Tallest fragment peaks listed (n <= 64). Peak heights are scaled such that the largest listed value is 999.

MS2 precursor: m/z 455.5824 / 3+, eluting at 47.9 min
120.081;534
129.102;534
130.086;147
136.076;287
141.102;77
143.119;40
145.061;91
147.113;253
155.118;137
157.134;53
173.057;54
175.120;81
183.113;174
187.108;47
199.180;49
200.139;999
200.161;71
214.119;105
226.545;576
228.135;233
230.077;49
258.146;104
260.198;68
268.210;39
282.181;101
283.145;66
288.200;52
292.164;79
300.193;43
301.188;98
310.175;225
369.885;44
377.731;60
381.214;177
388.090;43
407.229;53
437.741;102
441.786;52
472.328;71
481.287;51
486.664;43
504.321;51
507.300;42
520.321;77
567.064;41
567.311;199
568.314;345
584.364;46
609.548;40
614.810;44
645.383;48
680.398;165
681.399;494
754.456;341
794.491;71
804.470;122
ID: DGFYKPGQAILR (0.99)
Modified residues: none
Formula: C63H97N17O17
Calculated monoisotopic mass: 1363.7248 Da
Share of listed intensity explained: 20%
Bonds covered: 6 of 11
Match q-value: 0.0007
Measured neutral mass: 1363.725 Da
Order not fixed by the main ion series: D1-G2, F3-Y4, P6-Q8, A9-I10
Marked peaks:
120.081;534 "immonium F"
129.102;534 "?"
130.086;147 "?"
136.076;287 "immonium Y"
141.102;77 "?"
143.119;40 "?"
145.061;91 "a2+"
147.113;253 "?"
155.118;137 "?"
157.134;53 "?"
173.057;54 "b2+"
175.120;81 "y1+"
183.113;174 "?"
187.108;47 "?"
199.180;49 "?"
200.139;999 "?"
200.161;71 "?"
214.119;105 "?"
226.545;576 "?"
228.135;233 "?"
230.077;49 "?"
258.146;104 "?"
260.198;68 "?"
268.210;39 "?"
282.181;101 "?"
283.145;66 "?"
288.200;52 "y2+"
292.164;79 "?"
300.193;43 "?"
301.188;98 "?"
310.175;225 "?"
369.885;44 "?"
377.731;60 "y7++"
381.214;177 "?"
388.090;43 "?"
407.229;53 "?"
437.741;102 "?"
441.786;52 "y8++"
472.328;71 "y4+"
481.287;51 "?"
486.664;43 "?"
504.321;51 "?"
507.300;42 "?"
520.321;77 "?"
567.064;41 "?"
567.311;199 "?"
568.314;345 "?"
584.364;46 "?"
609.548;40 "?"
614.810;44 "?"
645.383;48 "?"
680.398;165 "?"
681.399;494 "?"
754.456;341 "y7+"
794.491;71 "?"
804.470;122 "?"

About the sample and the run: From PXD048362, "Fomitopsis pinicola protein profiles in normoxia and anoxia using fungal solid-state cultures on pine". The sample under study is from Fomitopsis pinicola. The enzyme used for digestion was trypsin. Spectra were acquired on Orbitrap Exploris 480.